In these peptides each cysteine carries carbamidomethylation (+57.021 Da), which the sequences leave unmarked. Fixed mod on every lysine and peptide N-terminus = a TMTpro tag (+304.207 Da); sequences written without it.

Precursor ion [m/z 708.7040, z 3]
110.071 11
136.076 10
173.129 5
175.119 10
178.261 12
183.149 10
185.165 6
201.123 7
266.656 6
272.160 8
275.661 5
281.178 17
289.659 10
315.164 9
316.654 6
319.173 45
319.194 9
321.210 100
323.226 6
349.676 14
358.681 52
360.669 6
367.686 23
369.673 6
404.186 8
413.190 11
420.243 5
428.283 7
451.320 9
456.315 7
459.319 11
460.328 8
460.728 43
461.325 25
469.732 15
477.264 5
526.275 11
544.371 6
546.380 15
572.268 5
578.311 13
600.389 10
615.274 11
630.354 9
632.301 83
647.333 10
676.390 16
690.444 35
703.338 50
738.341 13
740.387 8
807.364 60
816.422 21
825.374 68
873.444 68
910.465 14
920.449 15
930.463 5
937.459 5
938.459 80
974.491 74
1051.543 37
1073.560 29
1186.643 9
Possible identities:
  DGTCSLLVTGLAPTDSGR	99%
Mods: only the fixed ones
Formula: C82[13C]7H151N23[15N]2O32S
From protein: Obscurin (Obscn, A2AAJ9)
Position in protein: 5900-5917
Organism: Mus musculus
Neutral mass: 2123.090 Da
Ion assignments: y1 +R = 175.119 | y3 +SG = 319.173 | y6 +PTD = 632.301 | y6^2 = 316.654 | y7 +A = 703.338 | y8 +L = 816.422 | y9 +G = 873.444 | y10 +T = 974.491 | y11 +V = 1073.560 | y12 +L = 1186.643 | b1 +D = 420.243 | b2 +G = 477.264 | b3 +T = 578.311 | b4 +C = 738.341 | b5 +S = 825.374 | b6 +L = 938.459 | b7 +L = 1051.543 | y6-NH3 = 615.274 | b5-H2O = 807.364 | b6-H2O = 920.449 | a6 = 910.465 | int(SL-CO) = 173.129 | int(SL) = 201.123 | int(TGL) = 272.160

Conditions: The sample originates from Mus musculus. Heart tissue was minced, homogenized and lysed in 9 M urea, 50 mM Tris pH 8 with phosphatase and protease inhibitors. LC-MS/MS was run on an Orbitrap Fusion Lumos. Cleavage enzyme: trypsin. MS/MS on Orbitrap Fusion Lumos, fragmentation by HCD.